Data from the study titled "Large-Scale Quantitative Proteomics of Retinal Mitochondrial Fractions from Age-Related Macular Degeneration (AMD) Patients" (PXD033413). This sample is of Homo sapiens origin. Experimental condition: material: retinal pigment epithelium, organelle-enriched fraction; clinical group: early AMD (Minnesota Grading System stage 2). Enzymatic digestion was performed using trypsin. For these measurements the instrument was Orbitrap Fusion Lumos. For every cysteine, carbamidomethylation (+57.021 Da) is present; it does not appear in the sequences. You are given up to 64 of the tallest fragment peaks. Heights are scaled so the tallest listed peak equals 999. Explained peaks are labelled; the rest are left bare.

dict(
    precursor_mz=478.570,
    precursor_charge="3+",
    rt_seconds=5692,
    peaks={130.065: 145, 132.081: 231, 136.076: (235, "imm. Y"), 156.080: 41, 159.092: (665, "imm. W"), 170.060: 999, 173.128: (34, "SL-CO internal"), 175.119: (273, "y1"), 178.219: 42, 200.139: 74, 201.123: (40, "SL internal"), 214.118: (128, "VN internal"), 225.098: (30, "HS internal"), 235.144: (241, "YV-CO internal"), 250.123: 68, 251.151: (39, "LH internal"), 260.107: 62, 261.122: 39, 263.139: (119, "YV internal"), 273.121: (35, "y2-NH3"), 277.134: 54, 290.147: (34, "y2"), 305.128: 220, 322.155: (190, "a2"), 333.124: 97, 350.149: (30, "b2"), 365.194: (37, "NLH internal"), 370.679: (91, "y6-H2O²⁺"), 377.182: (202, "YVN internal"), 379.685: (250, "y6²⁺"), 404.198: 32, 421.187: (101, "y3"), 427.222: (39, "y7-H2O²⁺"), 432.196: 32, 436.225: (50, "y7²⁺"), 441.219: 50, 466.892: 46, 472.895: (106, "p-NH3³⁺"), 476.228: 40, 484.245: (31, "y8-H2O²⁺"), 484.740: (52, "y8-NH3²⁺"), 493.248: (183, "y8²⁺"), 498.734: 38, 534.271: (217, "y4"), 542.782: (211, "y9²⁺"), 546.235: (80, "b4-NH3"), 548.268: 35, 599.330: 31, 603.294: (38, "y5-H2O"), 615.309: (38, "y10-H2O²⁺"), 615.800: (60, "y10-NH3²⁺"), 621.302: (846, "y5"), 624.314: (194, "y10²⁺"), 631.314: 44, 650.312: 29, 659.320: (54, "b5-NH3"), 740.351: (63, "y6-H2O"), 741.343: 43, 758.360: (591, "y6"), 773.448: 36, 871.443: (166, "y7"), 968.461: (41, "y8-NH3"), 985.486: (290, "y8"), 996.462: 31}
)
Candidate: WYVNLHSLMDR (prob. 99%)
Formula: C65H96N18O17S; Bonds covered: 10 of 10; Protein: Endonuclease domain-containing 1 protein (ENDOD1, O94919); Position in protein: 174-184; Species: Homo sapiens